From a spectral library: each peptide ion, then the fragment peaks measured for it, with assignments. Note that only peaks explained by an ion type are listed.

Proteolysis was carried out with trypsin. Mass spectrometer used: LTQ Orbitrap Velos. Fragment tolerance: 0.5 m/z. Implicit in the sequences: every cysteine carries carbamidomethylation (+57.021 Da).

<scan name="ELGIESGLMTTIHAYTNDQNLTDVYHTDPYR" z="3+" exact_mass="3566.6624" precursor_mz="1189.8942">
<MZ>395.34 435.36 436.39 524.37 550.35 651.50 771.53 781.42 788.32 800.08 916.66 951.69 952.66 1050.56 1093.83 1109.41 1162.49 1165.64 1266.69 1319.95 1382.76 1385.39 1470.66 1513.95 1567.57 1578.58 1663.49 1697.51 1717.99 1850.98 1947.03</MZ>
<y>8.2 95.2 13.4 17.0 19.0 18.7 21.3 32.0 48.0 18.0 16.7 73.8 24.8 38.8 29.7 53.1 100.0 34.4 31.8 62.7 21.5 96.6 68.4 67.9 77.5 83.5 22.6 52.3 25.1 8.8 8.3</y>
<assignment>"b4-H2O" "y3" "y3 iso1" "b5-H2O" "y4" "y5" "a8 or y6-NH3" "b8-H2O" "y6" "b15-H2O(2+)" "b17(2+)" "y7" "y7 iso1" "y8" "y18(2+)" "y29(3+)" "y19(2+)" "y9" "y10" "y22(2+)" "b13" "y23(2+)" "y25(2+)" "y26(2+)" "b28(2+)" "y27(2+)" "y29(2+)" "b30(2+)" "b16" "y15" "b18"</assignment>
</scan>
Confidence: 0.99

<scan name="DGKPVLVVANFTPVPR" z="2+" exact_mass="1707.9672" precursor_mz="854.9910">
<MZ>272.31 283.31 468.33 497.35 569.40 570.34 592.48 610.50 681.51 709.53 716.60 769.34 797.74 808.57 830.61 879.64 901.61 902.63 1000.65 1001.66 1082.71 1099.67 1100.69 1140.83 1212.78 1213.84 1241.70 1242.77 1311.93 1312.97 1408.91 1409.92 1437.88</MZ>
<y>6.1 7.7 37.5 6.5 24.5 6.4 4.5 18.1 28.0 22.7 19.5 23.7 45.1 29.6 32.7 10.8 78.0 24.2 90.1 47.3 11.7 65.5 37.7 7.5 25.5 17.2 16.4 7.7 5.8 6.0 100.0 76.2 8.7</y>
<assignment>"y2" "b3-H2O" "y4" "b5" "y5" "y5 iso1" "b6-H2O" "b6" "a7" "b7" "y6" "y14(2+)" "y15(2+)" "b8" "y7" "b9" "y8" "y8 iso1" "y9" "y9 iso1" "y10-NH3" "y10" "y10 iso1" "b11" "y11" "y11 iso1" "b12" "b12 iso1" "y12" "y12 iso1" "y13" "y13 iso1" "b14"</assignment>
</scan>
Confidence: 0.99

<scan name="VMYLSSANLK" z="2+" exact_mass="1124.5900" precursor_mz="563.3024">
<MZ>203.13 231.17 394.35 445.40 448.45 479.36 507.27 532.36 619.45 620.44 732.53 733.54 878.55 895.59 896.60 979.66 1026.77</MZ>
<y>18.6 15.2 18.5 8.5 12.8 10.1 12.5 26.4 64.4 15.1 34.6 8.1 2.9 100.0 36.4 2.1 3.5</y>
<assignment>"a2" "b2" "b3" "y4" "y8(2+)" "a4" "b4" "y5" "y6" "y6 iso1" "y7" "y7 iso1" "y8-NH3" "y8" "y8 iso1" "b9" "y9"</assignment>
</scan>
Confidence: 0.99

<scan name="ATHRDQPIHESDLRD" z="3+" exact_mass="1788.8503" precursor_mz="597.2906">
<MZ>272.31 403.43 404.39 436.42 529.00 553.19 563.42 605.43 637.09 685.40 694.62 709.56 734.46 735.49 809.70 871.56 872.55 919.61 920.65 984.65 1081.61</MZ>
<y>2.0 97.5 22.9 22.3 23.7 16.3 14.7 12.8 4.0 8.9 100.0 23.9 27.1 9.3 3.3 27.7 10.9 20.8 13.5 2.0 1.3</y>
<assignment>"y2-H2O" "y3" "y3 iso1" "y7(2+)" "b9(2+)" "b14(3+)" "b5-H2O" "y5" "b11(2+)" "b12-H2O(2+)" "b12(2+)" "b6" "y6" "y6 iso1" "y13(2+)" "y7" "y7 iso1" "b8" "b8 iso1" "y8" "y9"</assignment>
</scan>
Confidence: 0.99

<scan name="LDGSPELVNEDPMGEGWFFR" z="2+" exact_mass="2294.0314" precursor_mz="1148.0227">
<MZ>469.29 470.30 581.30 599.33 694.46 712.41 793.50 794.57 811.51 898.65 899.54 907.60 962.28 1029.67 1034.01 1036.59 1037.61 1054.67 1055.64 1108.55 1126.62 1127.62 1169.71 1170.60 1223.67 1241.58 1242.60 1352.65 1370.65 1371.69 1397.70 1398.78 1466.77 1467.69 1484.68 1485.69 1583.72 1584.85 1696.80 1809.78 1826.84 1922.97</MZ>
<y>11.7 2.8 3.7 3.8 9.9 35.1 11.5 5.3 9.9 29.5 10.4 3.6 72.6 5.4 6.2 5.7 7.9 11.4 4.1 14.6 37.5 9.0 8.9 5.4 1.6 43.6 30.2 5.4 24.3 13.1 4.5 2.5 2.8 4.0 100.0 66.0 34.8 22.8 7.8 1.7 3.7 4.6</y>
<assignment>"y3" "b5" "b6-H2O" "b6" "b7-H2O or y5-H2O" "y5 or b7" "b8-H2O" "b8-H2O iso1" "b8" "y7" "y7 iso1" "b9-H2O" "y16(2+)" "y8" "y18(2+)" "b10-H2O" "b10-NH3" "b10" "b10 iso1" "y9-H2O" "y9" "y9 iso1" "b11" "b11 iso1" "y10-H2O" "y10" "y10 iso1" "y11-H2O" "y11" "y11 iso1" "b13" "b13 iso1" "y12-H2O" "y12-NH3" "y12" "y12 iso1" "y13" "y13 iso1" "y14" "b17-NH3" "b17" "y16"</assignment>
</scan>
Confidence: 0.99